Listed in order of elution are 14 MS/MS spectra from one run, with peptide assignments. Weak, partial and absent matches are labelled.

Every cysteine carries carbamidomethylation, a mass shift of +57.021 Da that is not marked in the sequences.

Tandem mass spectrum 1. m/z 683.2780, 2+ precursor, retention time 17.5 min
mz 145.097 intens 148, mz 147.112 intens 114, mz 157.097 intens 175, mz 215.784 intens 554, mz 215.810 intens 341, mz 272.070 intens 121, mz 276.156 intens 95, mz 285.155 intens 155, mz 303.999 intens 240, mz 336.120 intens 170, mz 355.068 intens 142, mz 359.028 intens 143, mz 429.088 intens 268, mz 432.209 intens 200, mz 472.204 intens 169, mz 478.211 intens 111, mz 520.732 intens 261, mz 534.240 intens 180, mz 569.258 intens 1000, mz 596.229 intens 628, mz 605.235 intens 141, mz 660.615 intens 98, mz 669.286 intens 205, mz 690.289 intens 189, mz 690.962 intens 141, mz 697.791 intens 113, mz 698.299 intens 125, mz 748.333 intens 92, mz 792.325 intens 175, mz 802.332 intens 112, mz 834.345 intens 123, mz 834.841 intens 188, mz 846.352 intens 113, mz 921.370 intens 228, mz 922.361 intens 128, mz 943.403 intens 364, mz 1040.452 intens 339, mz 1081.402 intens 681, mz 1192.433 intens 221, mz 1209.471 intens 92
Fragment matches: y1 = 147.11, b2 = 157.10, y2 = 276.16, b3 = 285.16, y4 = 534.24, y9-H2O 2+ = 596.23, y9 2+ = 605.24, y6 = 792.33, y7 = 921.37, y8 = 1081.40, y9-NH3 = 1192.43, y9 = 1209.47
Ranking:
#1 GVQCEEEEEEK	99%
Precursor error: +0.9 ppm
Bonds covered: 7 of 10
Protein: Gephyrin (GPHN, A0A3Q1N4F3)
Order not shown by the fragments: G1-V2

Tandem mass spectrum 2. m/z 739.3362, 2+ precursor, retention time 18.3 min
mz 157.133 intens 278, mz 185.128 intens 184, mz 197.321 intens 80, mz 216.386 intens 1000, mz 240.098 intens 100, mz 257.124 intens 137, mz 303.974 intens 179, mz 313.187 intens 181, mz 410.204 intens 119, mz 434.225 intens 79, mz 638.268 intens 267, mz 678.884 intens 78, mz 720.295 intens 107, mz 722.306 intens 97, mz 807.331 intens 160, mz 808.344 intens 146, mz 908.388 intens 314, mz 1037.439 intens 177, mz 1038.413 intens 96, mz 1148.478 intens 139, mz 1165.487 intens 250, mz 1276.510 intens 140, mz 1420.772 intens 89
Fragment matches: a2 = 157.13, b2 = 185.13, int QQ = 257.12, b3 = 313.19, y11-H2O 2+ = 638.27, y6 = 720.30, y7 = 807.33, y8 = 908.39, y9 = 1037.44, y10-NH3 = 1148.48, y10 = 1165.49, y11-NH3 = 1276.51
Ranking:
#1 AIQQETSGEEEEK	99%
Precursor error: -0.1 ppm
Bonds covered: 6 of 12
Protein: Retrotransposon Gag like 5 (RTL5, G3N0I0)
Order not shown by the fragments: A1-I2, G8-K13

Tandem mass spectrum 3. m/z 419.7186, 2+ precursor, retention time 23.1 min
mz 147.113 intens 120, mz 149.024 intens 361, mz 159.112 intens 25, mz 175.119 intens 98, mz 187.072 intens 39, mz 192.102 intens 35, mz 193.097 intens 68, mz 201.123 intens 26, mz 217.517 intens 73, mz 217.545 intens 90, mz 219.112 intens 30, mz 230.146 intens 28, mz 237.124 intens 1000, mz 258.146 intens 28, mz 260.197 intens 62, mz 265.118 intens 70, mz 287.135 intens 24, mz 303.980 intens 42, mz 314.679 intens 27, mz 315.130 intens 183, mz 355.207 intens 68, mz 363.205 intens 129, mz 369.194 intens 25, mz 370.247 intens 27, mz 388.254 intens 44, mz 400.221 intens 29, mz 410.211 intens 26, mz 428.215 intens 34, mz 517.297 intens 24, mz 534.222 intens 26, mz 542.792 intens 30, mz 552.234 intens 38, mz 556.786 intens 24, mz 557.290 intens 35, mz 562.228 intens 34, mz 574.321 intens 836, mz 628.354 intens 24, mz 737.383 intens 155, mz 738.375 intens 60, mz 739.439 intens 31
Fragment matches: y1 = 147.11, int GE = 187.07, a2 = 237.12, y2 = 260.20, b2 = 265.12, int GEQ = 315.13, y6 2+ = 369.19, y3-H2O = 370.25, y3 = 388.25, int GEQL = 428.22, y4 = 517.30, y5-NH3 = 557.29, y5 = 574.32, y6 = 737.38
Ranking:
#1 TYGEQLK	99%
Precursor error: -0.7 ppm
Bonds covered: 6 of 6
Protein: Interferon-induced GTP-binding protein Mx1 (MX1, P79135)
Order not shown by the fragments: none

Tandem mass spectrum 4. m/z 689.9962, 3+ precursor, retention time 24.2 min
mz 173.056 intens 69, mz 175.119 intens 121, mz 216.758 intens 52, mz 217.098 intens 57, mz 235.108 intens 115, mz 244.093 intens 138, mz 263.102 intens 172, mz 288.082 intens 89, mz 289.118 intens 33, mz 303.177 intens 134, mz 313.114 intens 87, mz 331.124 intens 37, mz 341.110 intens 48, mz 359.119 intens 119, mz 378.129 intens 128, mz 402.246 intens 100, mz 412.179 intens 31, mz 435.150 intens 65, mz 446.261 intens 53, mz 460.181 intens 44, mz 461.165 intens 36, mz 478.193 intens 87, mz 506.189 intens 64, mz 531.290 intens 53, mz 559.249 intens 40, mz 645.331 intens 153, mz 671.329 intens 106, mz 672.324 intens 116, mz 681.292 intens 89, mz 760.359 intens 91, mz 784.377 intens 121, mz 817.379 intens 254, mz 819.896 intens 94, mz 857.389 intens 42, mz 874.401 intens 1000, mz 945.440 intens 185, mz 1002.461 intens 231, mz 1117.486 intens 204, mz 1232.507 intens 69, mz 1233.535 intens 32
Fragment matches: y1 = 175.12, b2 = 244.09, b3-H2O = 313.11, b3 = 331.12, b4-H2O = 412.18, y12 2+ = 671.33, y14 2+ = 784.38, y15 2+ = 819.90
Ranking:
#1 DQSVAPEPTSQATQSQTHR	90%
Precursor error: +2.4 ppm
Bonds covered: 6 of 18
Protein: Mediator of DNA damage checkpoint protein 1 (MDC1, E1BI26)
Order not shown by the fragments: D1-Q2, P6-E7, P8-H18

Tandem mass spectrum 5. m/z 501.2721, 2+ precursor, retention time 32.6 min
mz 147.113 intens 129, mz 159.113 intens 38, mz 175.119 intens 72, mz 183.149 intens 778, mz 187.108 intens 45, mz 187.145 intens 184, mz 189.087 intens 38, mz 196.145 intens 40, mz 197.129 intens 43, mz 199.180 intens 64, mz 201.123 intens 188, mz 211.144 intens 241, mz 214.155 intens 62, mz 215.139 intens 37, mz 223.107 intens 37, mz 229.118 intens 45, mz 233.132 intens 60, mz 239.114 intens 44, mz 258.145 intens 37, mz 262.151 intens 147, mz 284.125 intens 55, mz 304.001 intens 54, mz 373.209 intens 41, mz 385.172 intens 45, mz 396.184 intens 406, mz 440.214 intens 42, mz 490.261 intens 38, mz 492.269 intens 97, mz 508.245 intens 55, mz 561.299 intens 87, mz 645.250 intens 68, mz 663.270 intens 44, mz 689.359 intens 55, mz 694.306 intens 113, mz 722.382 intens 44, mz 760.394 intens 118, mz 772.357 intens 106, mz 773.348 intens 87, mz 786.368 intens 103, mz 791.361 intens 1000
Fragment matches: y1 = 175.12, a2 = 214.16, y2 = 262.15, y4 = 490.26, precursor-H2O 2+ = 492.27, y5 = 561.30, y6 = 689.36, b7-H2O = 722.38, y7 = 760.39
Ranking:
#1 QLAQALDSR	90%
Precursor error: -0.5 ppm
Bonds covered: 6 of 8
Protein: Pericentrin (PCNT, E1BKZ0)
Order not shown by the fragments: Q1-L2, L6-D7

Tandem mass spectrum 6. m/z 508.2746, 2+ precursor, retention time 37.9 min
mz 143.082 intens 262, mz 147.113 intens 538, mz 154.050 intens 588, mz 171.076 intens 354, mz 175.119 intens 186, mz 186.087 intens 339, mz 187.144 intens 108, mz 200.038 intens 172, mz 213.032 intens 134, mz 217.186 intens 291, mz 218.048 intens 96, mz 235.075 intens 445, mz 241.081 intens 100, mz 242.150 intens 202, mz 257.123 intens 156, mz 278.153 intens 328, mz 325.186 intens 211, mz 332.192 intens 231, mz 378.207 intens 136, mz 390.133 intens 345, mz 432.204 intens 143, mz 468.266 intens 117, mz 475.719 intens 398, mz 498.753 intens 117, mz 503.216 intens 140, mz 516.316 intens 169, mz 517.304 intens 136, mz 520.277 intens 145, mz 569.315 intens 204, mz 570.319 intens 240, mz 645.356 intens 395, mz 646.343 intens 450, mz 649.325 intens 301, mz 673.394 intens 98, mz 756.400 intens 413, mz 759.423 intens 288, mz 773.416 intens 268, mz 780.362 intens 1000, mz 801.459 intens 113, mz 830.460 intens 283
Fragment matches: y1 = 147.11, b2 = 186.09, b3 = 257.12, y4 = 517.30, y5 = 646.34, y6 = 759.42, y7 = 830.46
Ranking:
#1 ANALEEQLK	99%
Precursor error: +0.1 ppm
Bonds covered: 5 of 8
Protein: Rab11 family-interacting protein 3 (RAB11FIP3, A0A3Q1LHY8)
Order not shown by the fragments: A1-N2, E6-L8
Apparently also in the isolation window: AGLQEALGQK [z=2] - b3 = 242.15, y3 = 332.19, y5 = 516.32, y6 = 645.36, y7 = 773.42

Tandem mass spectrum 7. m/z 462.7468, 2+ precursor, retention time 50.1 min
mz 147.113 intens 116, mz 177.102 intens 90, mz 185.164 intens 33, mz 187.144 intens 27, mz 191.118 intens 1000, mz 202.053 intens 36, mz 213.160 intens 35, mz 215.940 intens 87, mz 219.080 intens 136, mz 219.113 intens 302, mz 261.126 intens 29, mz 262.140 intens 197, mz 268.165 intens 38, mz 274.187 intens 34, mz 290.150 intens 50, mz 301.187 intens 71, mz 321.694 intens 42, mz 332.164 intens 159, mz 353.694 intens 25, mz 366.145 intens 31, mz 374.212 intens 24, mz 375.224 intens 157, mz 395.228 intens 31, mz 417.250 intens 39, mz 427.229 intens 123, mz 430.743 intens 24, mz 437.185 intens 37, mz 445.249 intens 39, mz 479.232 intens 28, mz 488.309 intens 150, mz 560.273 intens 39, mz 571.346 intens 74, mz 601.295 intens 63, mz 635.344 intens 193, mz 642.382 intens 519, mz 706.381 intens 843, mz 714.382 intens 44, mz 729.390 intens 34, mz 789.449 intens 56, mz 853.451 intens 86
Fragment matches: y1 = 147.11, a2 = 191.12, int AM(+15.99) = 219.08, b2 = 219.11, int M(+15.99)I = 261.13, y2 = 262.14, b3 = 290.15, y6-CH4SO 2+ = 321.69, int AM(+15.99)I = 332.16, y6 2+ = 353.69, int M(+15.99)II = 374.21, y3 = 375.22, y7-CH4SO 2+ = 395.23, y7 2+ = 427.23, b4 = 437.19, int AM(+15.99)II = 445.25, int FAM(+15.99)I = 479.23, y4 = 488.31, y5-CH4SO = 571.35, y5 = 635.34, y6-CH4SO = 642.38, y6 = 706.38, b7-CH4SO = 714.38, y7-CH4SO = 789.45, y7 = 853.45
Ranking:
#1 AFAM(+15.99)IIDK	99%
Precursor error: +0.4 ppm
Bonds covered: 7 of 7
Order not shown by the fragments: none

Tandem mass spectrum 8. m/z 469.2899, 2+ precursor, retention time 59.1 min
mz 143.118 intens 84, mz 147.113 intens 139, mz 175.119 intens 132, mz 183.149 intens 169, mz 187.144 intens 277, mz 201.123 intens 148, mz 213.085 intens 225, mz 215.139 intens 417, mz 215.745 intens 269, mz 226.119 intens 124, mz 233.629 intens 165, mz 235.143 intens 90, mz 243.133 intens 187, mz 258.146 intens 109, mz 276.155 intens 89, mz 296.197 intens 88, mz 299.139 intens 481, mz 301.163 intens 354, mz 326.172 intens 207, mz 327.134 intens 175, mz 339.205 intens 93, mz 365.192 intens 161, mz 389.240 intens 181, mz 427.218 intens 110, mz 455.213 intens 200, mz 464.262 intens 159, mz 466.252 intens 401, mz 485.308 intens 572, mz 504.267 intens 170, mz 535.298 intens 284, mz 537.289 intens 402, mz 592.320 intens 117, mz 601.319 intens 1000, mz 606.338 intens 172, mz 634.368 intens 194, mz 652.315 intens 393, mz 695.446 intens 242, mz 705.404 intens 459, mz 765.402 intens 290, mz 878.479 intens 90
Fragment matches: y1 = 147.11, a2 = 215.14, b2 = 243.13, y4 = 485.31, y6 = 695.45
Ranking:
#1 LEPIPQLK	90%
Precursor error: +0.9 ppm
Bonds covered: 3 of 7
Protein: Store-operated calcium entry-associated regulatory factor (SARAF, Q08E24)
Order not shown by the fragments: L1-E2, P3-I4, P5-L7
Apparently also in the isolation window: YYVTIIDAPGHR [z=3] - y1 = 175.12, b2 = 327.13, y4 = 466.25, y5 = 537.29, y6 = 652.32, y7 = 765.40, y8 = 878.48

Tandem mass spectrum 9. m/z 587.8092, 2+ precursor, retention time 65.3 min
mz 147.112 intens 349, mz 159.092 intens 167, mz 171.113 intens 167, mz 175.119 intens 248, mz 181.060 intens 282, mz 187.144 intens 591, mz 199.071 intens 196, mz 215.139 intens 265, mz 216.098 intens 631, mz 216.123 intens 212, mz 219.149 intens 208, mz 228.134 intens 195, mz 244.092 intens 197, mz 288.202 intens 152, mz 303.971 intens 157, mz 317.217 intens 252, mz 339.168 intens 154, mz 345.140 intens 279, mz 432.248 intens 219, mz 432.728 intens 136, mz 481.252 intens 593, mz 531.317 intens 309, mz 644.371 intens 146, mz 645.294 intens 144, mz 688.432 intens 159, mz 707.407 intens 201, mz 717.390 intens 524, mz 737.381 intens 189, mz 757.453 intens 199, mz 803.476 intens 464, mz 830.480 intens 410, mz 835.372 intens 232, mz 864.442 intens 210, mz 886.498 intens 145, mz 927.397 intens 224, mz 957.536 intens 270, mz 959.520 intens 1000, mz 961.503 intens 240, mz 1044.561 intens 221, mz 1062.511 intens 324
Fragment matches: y1 = 147.11, immonium W = 159.09, b2-NH3 = 199.07, b2 = 216.10, y3 = 317.22, b3 = 345.14, y4 = 432.25, y5 = 531.32, y6 = 717.39, y7 = 830.48, y8 = 959.52
Ranking:
#1 SQELWVDVAK	99%
Precursor error: +0.7 ppm
Bonds covered: 7 of 9
Protein: Plexin domain containing 1 (PLXDC1, A0AAF6DMC5)
Order not shown by the fragments: S1-Q2, V8-A9
Apparently also in the isolation window: MSAEINEIIR [z=2] - y1 = 175.12, y2 = 288.20, y5 = 644.37, y6 = 757.45, y7 = 886.50, y8 = 957.54, y9 = 1044.56

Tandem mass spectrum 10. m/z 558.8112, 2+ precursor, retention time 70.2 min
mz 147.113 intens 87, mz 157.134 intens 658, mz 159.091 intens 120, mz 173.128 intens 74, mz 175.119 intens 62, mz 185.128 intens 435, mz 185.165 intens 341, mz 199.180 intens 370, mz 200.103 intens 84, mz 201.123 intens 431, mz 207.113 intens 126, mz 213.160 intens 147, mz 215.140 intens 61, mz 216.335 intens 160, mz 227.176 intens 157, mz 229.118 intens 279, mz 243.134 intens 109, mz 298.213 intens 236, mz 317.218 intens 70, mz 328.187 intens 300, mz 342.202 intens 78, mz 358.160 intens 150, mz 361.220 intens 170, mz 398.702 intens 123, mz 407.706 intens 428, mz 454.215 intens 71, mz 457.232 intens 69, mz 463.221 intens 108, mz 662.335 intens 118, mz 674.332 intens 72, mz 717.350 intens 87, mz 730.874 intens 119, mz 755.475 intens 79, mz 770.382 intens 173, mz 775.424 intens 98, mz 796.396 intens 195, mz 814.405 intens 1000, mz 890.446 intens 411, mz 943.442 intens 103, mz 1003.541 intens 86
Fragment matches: y1 = 147.11, a2 = 199.18, b2 = 227.18, y3 = 317.22, b3 = 342.20, y6 = 662.34, y7 = 775.42, y8 = 890.45
Ranking:
#1 LLDLTEDGLK	99%
Precursor error: +0.4 ppm
Bonds covered: 5 of 9
Protein: Cytochrome P450 2D14 (CYP2D14, Q01361)
Order not shown by the fragments: T5-D7, G8-L9

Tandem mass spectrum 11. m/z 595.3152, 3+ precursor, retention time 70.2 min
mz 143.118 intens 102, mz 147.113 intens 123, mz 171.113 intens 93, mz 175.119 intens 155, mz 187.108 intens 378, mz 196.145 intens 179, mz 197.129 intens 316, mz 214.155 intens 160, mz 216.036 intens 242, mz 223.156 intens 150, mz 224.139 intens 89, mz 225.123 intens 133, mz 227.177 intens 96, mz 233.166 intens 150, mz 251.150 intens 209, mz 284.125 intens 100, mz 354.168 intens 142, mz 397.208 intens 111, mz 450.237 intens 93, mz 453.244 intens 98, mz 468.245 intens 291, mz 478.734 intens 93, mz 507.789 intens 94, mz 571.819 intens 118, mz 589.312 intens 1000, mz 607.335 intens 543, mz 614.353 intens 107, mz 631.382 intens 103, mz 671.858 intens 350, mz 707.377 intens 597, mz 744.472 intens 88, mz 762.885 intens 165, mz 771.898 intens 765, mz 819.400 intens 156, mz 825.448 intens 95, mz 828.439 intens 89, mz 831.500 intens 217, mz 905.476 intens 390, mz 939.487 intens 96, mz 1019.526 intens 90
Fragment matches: y1 = 175.12, a2 = 214.16, b2-H2O = 224.14, b2-NH3 = 225.12, b3-NH3 = 354.17, y8 2+ = 507.79, y9 2+ = 571.82, precursor-H2O 3+ = 589.31, y10 2+ = 607.34, y11 2+ = 671.86, y12 2+ = 707.38, y13 2+ = 771.90, y14 2+ = 828.44
Ranking:
#1 QLEAEAQALRQELER	99%
Precursor error: +0.8 ppm
Bonds covered: 8 of 14
Protein: Pre-B-cell leukemia transcription factor-interacting protein 1 (PBXIP1, A6QLY7)
Order not shown by the fragments: A8-E14

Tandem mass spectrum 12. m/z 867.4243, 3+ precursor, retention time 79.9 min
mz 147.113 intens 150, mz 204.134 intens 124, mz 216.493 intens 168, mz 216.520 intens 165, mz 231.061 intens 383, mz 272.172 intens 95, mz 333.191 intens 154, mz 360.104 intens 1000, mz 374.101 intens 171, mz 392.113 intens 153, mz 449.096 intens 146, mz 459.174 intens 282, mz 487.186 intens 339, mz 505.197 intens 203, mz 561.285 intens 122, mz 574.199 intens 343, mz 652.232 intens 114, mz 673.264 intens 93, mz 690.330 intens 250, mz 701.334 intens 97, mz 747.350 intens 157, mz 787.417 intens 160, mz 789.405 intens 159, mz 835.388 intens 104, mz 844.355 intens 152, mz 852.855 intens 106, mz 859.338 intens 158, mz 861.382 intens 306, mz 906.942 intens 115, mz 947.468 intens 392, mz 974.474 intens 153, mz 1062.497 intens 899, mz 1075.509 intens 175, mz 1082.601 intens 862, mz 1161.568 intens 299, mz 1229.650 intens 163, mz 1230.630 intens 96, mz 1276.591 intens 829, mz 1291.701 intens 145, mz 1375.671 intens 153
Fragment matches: y1 = 147.11, y6 = 690.33, b7 = 701.33, y7 = 747.35, y8-NH3 = 844.36, y8 = 861.38, y17 2+ = 906.94, y9 = 974.47, y10 = 1075.51
Ranking:
#1 GDSTLQVSPGLNENLTINGGGWNEK	90%
Precursor error: -0.1 ppm
Bonds covered: 8 of 24
Protein: Metadherin (MTDH, A0A3Q1MQI0)
Order not shown by the fragments: G1-V7, P9-L15, G20-E24

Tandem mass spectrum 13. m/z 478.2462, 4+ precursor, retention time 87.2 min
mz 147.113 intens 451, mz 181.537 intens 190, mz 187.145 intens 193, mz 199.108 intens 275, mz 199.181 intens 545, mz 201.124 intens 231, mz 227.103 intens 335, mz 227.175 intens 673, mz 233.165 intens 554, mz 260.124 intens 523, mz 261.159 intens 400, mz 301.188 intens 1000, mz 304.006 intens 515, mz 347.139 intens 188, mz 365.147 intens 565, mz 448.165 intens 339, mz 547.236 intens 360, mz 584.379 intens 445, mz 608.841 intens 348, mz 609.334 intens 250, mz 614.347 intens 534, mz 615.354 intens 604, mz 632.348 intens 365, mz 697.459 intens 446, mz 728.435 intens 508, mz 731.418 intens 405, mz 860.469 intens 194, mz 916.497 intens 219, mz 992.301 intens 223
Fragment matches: y1 = 147.11, y3 = 301.19, b3 = 448.17, b4 = 547.24, y11 2+ = 608.84
Ranking:
#1 HM(+15.99)YVFGDFRDVLIPGK	90%
Precursor error: +0.0 ppm
Bonds covered: 5 of 15
Protein: Endoplasmic reticulum resident protein 44 (ERP44, Q3T0L2)
Order not shown by the fragments: H1-Y3, G6-I13, P14-G15

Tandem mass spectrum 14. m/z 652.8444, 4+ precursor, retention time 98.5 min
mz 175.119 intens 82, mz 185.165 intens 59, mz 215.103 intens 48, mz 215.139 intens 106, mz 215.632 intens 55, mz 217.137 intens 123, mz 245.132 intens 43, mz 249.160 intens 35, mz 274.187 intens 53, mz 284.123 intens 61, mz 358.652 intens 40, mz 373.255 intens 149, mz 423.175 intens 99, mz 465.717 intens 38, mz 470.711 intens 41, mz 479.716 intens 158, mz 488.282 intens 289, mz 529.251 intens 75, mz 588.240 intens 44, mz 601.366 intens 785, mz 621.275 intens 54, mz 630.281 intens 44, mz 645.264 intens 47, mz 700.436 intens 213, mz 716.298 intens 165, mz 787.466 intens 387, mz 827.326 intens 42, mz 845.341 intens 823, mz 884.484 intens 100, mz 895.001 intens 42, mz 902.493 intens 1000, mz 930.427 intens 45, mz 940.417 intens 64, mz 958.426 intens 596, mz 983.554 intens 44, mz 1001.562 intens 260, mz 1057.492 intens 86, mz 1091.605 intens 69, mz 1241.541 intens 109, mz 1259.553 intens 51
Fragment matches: a2 = 217.14, b2 = 245.13, y6 = 700.44, y15 2+ = 895.00
Ranking:
#1 MLANENFEEYLRALDVNVALRK	60%
#2 something else	40%
Apparently also in the isolation window: GHYTEGAELVDSVLDVVR [z=3] - y1 = 175.12, y2 = 274.19, y3 = 373.26, y4 = 488.28, b5 = 588.24, y5 = 601.37, b6 = 645.26, b7 = 716.30, y7 = 787.47, b8 = 845.34, y8 = 902.49, b9 = 958.43, y9 = 1001.56, b10 = 1057.49, b12 = 1259.55

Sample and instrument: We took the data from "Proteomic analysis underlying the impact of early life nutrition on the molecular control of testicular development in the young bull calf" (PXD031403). Sample organism: Bos taurus. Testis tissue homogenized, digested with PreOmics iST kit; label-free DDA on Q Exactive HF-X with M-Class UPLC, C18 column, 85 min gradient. Sample conditions: material: testes parenchyma. Protease used: trypsin. Frag. method: HCD.